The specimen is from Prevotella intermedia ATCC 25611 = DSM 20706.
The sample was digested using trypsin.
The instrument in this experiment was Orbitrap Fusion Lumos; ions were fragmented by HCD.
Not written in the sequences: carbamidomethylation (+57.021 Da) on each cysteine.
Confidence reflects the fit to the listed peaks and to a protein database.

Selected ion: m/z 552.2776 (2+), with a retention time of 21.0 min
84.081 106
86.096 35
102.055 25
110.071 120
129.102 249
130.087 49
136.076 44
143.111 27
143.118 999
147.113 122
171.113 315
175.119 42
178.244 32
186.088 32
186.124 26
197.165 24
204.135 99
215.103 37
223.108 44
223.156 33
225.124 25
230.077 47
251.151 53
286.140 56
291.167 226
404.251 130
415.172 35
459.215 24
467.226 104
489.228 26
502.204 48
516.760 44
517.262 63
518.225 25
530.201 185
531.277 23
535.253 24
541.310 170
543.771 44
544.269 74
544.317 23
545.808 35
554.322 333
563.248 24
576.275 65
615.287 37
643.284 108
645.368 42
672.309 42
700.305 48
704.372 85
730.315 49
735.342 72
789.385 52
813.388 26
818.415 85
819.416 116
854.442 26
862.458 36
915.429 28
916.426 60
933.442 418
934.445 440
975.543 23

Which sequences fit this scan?
AVN[+0.9840]NYHISGK (confidence 0.99)

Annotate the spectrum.
- 84.08: Imm-K-NH3
- 86.10: Imm-L/I
- 110.07: Imm-H
- 129.10: y1-H2O
- 130.09: y1-NH3
- 136.08: Imm-Y
- 143.12: a2
- 147.11: y1
- 171.11: b2
- 186.12: y2-H2O
- 204.14: y2
- 215.10: internal VN[+0.9840]
- 223.16: internal HI-CO
- 230.08: internal N[+0.9840]N
- 251.15: internal HI
- 286.14: b3
- 291.17: y3
- 404.25: y4
- 415.17: internal NYH
- 467.23: y8++
- 516.76: y9++
- 530.20: internal N[+0.9840]NYH
- 535.25: a5
- 541.31: y5
- 543.77: prec-NH3++
- 563.25: b5
- 672.31: a6
- 700.31: b6
- 704.37: y6
- 813.39: b7
- 818.42: y7
- 915.43: y8-H2O
- 916.43: y8-NH3
- 933.44: y8
- 934.45: y8 M+1

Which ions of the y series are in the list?
y1, y2, y3, y4, y5, y6, y7, y8 and y9.